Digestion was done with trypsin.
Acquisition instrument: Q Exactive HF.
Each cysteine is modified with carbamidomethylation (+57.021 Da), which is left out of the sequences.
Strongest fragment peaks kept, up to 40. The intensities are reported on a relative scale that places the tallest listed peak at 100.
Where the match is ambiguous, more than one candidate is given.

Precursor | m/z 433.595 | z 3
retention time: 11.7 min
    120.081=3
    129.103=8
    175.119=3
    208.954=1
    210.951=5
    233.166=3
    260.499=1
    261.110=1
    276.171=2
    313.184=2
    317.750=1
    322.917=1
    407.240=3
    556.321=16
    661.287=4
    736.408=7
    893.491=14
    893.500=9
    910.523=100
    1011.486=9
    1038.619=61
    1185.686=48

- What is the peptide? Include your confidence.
  IFKPTRPGGVAR [near certain, 99%]

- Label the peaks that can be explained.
  y9 910.523, y10 1038.619, y11 1185.686, y6 556.321, y9-NH3 893.491, a2 233.166, y1 175.119, F immonium 120.081, y8 2+ 407.240, internal FK 276.171

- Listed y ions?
  y1, y6, y8, y9, y10 and y11.

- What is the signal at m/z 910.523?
  Ion: y9. m/z: 910.523. Corresponds to the last 9 residues (PTRPGGVAR), charge 1+.